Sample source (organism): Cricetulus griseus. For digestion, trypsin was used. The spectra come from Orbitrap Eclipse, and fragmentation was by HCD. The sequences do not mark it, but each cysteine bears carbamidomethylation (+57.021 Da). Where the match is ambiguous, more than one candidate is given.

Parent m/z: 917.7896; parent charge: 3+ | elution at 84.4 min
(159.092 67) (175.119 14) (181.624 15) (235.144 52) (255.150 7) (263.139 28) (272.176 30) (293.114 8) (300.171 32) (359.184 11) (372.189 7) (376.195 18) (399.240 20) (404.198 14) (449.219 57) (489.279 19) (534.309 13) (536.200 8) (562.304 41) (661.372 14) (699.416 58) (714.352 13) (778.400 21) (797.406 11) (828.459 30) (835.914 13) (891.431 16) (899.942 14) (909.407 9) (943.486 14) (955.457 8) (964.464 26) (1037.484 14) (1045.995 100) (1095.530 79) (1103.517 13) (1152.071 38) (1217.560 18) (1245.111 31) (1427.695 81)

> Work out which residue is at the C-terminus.
The residue is arginine (R).

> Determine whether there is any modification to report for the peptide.
No, nothing to report.

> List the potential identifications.
* YVWLVYEQDKPLNCDEPILSNR | near certain

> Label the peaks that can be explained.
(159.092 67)[imm(W)] (175.119 14)[y1] (181.624 15)[none] (235.144 52)[a2] (255.150 7)[none] (263.139 28)[b2] (272.176 30)[internal WL-CO] (293.114 8)[internal YE] (300.171 32)[internal WL] (359.184 11)[none] (372.189 7)[internal QDK] (376.195 18)[y3] (399.240 20)[internal VWL] (404.198 14)[none] (449.219 57)[b3] (489.279 19)[y4] (534.309 13)[a4] (536.200 8)[internal YEQD] (562.304 41)[b4] (661.372 14)[b5] (699.416 58)[y6] (714.352 13)[y12^2] (778.400 21)[y13^2] (797.406 11)[none] (828.459 30)[y7] (835.914 13)[y14^2] (891.431 16)[y15-NH3^2] (899.942 14)[y15^2] (909.407 9)[none] (943.486 14)[y8] (955.457 8)[y16-H2O^2] (964.464 26)[y16^2] (1037.484 14)[y17-NH3^2] (1045.995 100)[y17^2] (1095.530 79)[y18^2] (1103.517 13)[y9] (1152.071 38)[y19^2] (1217.560 18)[y10] (1245.111 31)[y20^2] (1427.695 81)[y12]

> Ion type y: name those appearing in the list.
y1, y3, y4, y6, y7, y8, y9, y10, y12, y13, y14, y15, y16, y17, y18, y19 and y20.

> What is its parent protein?
Phosphatidylethanolamine-binding protein 1 (Pebp1, A0A8C2MPJ6), residues 140 to 161.

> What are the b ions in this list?
b2, b3, b4 and b5.